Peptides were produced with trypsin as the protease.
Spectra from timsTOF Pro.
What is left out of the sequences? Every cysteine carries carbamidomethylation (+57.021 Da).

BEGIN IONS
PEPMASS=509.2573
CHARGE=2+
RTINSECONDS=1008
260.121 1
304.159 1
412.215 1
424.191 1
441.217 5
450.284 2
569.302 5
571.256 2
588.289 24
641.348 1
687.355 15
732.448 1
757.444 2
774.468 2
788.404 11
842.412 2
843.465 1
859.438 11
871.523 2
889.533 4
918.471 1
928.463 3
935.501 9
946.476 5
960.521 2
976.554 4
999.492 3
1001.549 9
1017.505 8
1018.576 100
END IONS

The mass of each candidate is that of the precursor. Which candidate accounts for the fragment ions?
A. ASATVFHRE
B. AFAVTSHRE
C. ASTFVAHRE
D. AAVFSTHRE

It is A, ASATVFHRE. Compare the matched b and y ions: 7 for A, 3 for B, 5 for C and 3 for D.

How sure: 0.99
Labelled peaks:
ion	m/z
y2	304.159
b5-18	412.215
y3-17	424.191
y3	441.217
y4-17	571.256
y4	588.289
y5	687.355
y6	788.404
y7-17	842.412
y7	859.438
y8-18	928.463
y8	946.476
p	1017.505